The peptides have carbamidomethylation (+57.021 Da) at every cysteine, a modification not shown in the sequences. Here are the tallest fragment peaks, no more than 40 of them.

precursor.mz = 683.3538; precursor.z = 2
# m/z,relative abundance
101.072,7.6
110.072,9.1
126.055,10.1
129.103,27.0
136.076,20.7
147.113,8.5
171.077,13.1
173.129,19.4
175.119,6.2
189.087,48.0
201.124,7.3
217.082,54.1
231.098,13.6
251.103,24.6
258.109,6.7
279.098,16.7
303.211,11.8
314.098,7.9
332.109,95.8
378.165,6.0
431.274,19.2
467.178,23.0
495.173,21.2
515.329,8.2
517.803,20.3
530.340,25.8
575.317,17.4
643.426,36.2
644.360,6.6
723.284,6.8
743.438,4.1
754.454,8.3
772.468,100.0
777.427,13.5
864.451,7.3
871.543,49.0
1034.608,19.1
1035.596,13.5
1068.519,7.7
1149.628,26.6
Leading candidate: SEDYVELVQRK [0.99]
Calculated monoisotopic mass: 1364.6936 Da
From protein: Multifunctional procollagen lysine hydroxylase and glycosyltransferase LH3 (PLOD3, O60568)
Taxon: Homo sapiens
Observed mass: 1364.693 Da
Order taken from the database: S1-E2
Ion assignments: 147.11: y1, 303.21: y2, 431.27: y3, 530.34: y4, 643.43: y5, 772.47: y6, 871.54: y7, 1034.61: y8, 517.80: y8^2, 1149.63: y9, 575.32: y9^2, 217.08: b2, 332.11: b3, 495.17: b4, 723.28: b6, 129.10: y1-18, 754.45: y6-18, 314.10: b3-18, 189.09: a2, 467.18: a4, 251.10: int. DY-28, 279.10: int. DY, 378.17: int. DYV, 101.07: imm Q, 136.08: imm Y

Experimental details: The sample derives from Homo sapiens. Sample conditions: material: cells; extract: HLA class I bound peptides (immunoprecipitation); fraction: SCX fraction 2. Which fragmentation method? HCD.